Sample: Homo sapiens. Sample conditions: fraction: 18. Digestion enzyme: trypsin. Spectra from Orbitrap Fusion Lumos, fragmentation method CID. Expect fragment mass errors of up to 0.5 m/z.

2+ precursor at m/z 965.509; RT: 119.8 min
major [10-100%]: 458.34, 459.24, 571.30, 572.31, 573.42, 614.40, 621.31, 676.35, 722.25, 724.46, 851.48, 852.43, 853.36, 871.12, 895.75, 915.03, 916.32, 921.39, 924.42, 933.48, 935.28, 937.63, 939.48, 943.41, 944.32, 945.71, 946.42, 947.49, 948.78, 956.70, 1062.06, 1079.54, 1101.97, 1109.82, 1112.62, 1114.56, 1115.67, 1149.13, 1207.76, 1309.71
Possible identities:
1) (tmt)-EFDTNGWQLFSK(tmt) (prob. 0.90)
Elemental formula: C84[13C]8H134N18[15N]2O25 | Theoretical neutral mass: 1929.0038 Da | Share of listed intensity explained: 15% | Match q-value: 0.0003 | From protein: Sentrin-specific protease 1 (SENP1, Q9P0U3)
What each peak is:
851.48  y5
956.70  precursor-H2O(2+)
1309.71  y9
621.31  b3
1079.54  b7
722.25  b4